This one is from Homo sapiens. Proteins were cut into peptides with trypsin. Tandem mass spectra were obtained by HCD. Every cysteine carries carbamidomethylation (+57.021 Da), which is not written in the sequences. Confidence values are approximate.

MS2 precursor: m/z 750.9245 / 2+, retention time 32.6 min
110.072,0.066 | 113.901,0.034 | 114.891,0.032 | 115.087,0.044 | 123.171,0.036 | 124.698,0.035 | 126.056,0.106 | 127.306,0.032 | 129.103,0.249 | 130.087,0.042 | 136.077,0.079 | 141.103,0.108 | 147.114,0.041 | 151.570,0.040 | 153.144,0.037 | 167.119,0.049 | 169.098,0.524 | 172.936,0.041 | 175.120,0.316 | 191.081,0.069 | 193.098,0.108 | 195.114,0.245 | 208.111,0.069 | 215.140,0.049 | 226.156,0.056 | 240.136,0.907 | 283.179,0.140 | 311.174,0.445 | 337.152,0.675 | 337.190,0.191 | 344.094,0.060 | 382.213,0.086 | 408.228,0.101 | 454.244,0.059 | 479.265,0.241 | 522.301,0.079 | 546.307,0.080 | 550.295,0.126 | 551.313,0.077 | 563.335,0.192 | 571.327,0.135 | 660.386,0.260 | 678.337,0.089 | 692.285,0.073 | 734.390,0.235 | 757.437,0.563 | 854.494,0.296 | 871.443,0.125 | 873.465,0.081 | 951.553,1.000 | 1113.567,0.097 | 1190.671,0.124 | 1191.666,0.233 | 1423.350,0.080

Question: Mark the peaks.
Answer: [(175.12, "y1+"), (563.34, "y5+"), (660.39, "y6+"), (757.44, "y7+"), (854.49, "y8+"), (951.55, "y9+"), (1190.67, "y12+"), (169.10, "b2+"), (240.14, "b3+"), (311.17, "b4+"), (408.23, "b5+"), (479.27, "b6+"), (550.30, "b7+"), (546.31, "y5-NH3+"), (141.10, "a2+"), (283.18, "a4+"), (167.12, "int(PP-CO)"), (195.11, "int(PP)"), (337.19, "int(PAAP)")]

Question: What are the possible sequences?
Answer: APAAPAAPPPPPPPPR
ID confidence: secure